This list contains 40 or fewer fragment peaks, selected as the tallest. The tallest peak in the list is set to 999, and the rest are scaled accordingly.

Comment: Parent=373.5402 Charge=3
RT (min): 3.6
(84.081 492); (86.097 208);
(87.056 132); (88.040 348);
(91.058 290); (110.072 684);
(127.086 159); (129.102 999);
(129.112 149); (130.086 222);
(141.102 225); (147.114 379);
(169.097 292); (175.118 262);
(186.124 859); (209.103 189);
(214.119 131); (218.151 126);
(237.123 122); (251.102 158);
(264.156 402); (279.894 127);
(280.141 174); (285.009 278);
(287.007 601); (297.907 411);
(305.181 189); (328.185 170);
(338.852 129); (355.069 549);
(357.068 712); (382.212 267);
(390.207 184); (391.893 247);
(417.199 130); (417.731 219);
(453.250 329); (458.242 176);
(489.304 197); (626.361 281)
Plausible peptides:
#1 NVAAHHAISAK, 0.99
Chemical formula: C48H79N17O14 | Calculated monoisotopic mass: 1117.5992 Da | Precursor error: -0.4 ppm | Intensity explained: 49% | Cleavages seen: 8 of 10 | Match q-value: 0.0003 | Order not shown by the fragments: N1-V2, A7-I8
Peak annotations: 147.11 y1, 218.15 y2, 305.18 y3, 489.30 y5, 626.36 y6, 382.21 y7 2+, 417.73 y8 2+, 453.25 y9 2+, 214.12 b2, 129.10 y1-H2O, 130.09 y1-NH3, 87.06 a1, 186.12 a2, 280.14 int. AAH, 417.20 int. AAHH, 84.08 Imm-K-NH3, 86.10 Imm-L/I, 110.07 Imm-H

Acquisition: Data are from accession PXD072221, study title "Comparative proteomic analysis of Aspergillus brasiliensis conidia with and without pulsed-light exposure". Sample species: Aspergillus brasiliensis CBS 101740. Experimental condition: strain: CBS 101740; material: conidia; treatment: untreated control; dose: 0 J/cm2. Peptides were produced with trypsin as the protease. Data acquired on Q Exactive HF.